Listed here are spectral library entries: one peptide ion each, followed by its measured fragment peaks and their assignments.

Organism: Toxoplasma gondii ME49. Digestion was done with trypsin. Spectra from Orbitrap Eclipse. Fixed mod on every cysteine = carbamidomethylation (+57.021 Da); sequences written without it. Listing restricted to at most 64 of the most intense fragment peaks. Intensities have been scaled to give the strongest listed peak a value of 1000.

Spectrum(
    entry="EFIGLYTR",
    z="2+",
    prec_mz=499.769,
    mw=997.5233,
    moz=[84.04, 86.10, 87.62, 90.12, 102.05, 110.07, 120.08, 129.10, 136.08, 147.11, 175.12, 181.50, 186.09, 197.13, 215.14, 227.10, 231.11, 233.16, 249.12, 251.90, 277.12, 344.20, 372.19, 378.22, 378.72, 429.21, 439.23, 529.35, 530.35, 552.31, 586.35, 587.34, 609.34, 659.39, 722.42, 755.43, 756.44],
    intensity=[135, 783, 66, 66, 172, 109, 318, 68, 165, 73, 273, 215, 117, 77, 201, 92, 242, 80, 381, 78, 141, 76, 96, 102, 206, 84, 282, 120, 138, 156, 71, 110, 1000, 173, 504, 87, 314],
    annotation=["E-H2O immonium", "L/I immonium", "", "", "a1", "", "F immonium", "", "Y immonium", "", "y1", "", "", "", "", "", "", "", "a2", "", "b2", "", "b3-H2O", "", "", "b4-H2O", "y3", "", "", "y4", "", "", "y5", "", "y6", "", ""]
)
Posterior probability: 0.99

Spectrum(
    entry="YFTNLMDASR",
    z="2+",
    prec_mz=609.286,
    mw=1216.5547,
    moz=[86.10, 105.34, 110.07, 116.07, 120.08, 129.10, 136.08, 139.08, 169.10, 169.13, 173.13, 175.12, 181.50, 213.09, 216.10, 283.14, 311.14, 326.17, 333.19, 373.42, 425.59, 448.22, 548.78, 553.30, 579.26, 648.31, 658.33, 692.35, 693.33, 779.41, 789.37, 806.38, 807.39, 907.43, 908.44, 908.62, 1055.49],
    intensity=[172, 64, 110, 62, 386, 129, 646, 75, 79, 83, 117, 239, 183, 140, 88, 525, 158, 144, 246, 90, 98, 170, 102, 146, 385, 161, 121, 125, 111, 259, 119, 198, 242, 441, 1000, 131, 160],
    annotation=["L/I immonium", "", "", "", "F immonium", "", "Y immonium", "", "", "", "", "y1", "", "", "int TN", "a2", "b2", "", "y3", "", "", "y4", "", "", "y5", "", "", "y6", "", "", "", "y7", "", "y8", "", "", ""]
)
Posterior probability: 0.99

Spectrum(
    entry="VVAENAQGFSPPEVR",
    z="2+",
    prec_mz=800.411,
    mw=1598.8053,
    moz=[169.10, 171.15, 175.12, 186.09, 199.14, 201.09, 225.16, 244.09, 270.18, 274.19, 285.16, 297.12, 300.15, 314.14, 315.13, 358.17, 371.23, 386.17, 399.22, 414.20, 468.21, 478.23, 485.24, 495.26, 496.24, 497.20, 500.28, 513.27, 514.23, 539.28, 566.29, 567.28, 580.31, 584.31, 596.26, 597.34, 613.29, 666.35, 667.34, 684.37, 695.34, 701.29, 712.37, 752.36, 788.32, 831.27, 831.44, 870.45, 888.46, 898.43, 985.47, 986.47, 998.51, 999.49, 1016.52, 1087.55, 1087.82, 1184.56, 1201.60, 1312.61, 1313.61, 1330.64, 1384.65, 1401.68],
    intensity=[22, 238, 76, 34, 253, 86, 20, 28, 110, 150, 22, 45, 37, 27, 111, 23, 26, 109, 42, 26, 37, 20, 67, 19, 71, 21, 98, 36, 22, 31, 19, 75, 75, 83, 22, 779, 21, 22, 22, 490, 34, 19, 28, 32, 21, 24, 253, 30, 1000, 19, 20, 21, 61, 116, 652, 388, 24, 39, 436, 20, 29, 200, 56, 329],
    annotation=["", "a2", "y1", "int NA", "b2", "int AE", "", "int EN", "b3", "y2", "", "int AEN-H2O", "int VAE", "int NAQ", "int AEN", "", "a4", "int AENA", "b4", "int VAEN", "", "", "", "b5-H2O", "b5-NH3", "", "y4", "b5", "", "", "b6-H2O", "b6-NH3", "y5-NH3", "b6", "", "y5", "", "y6-H2O", "y6-NH3", "y6", "b7-NH3", "", "b7", "b8-NH3", "", "", "y7", "y8-H2O", "y8", "", "b10-H2O", "b10-H2O isotope", "y9-H2O", "y9-NH3", "y9", "y10", "", "y11-NH3", "y11", "", "y12-NH3", "y12", "y13-NH3", "y13"]
)
Posterior probability: 0.99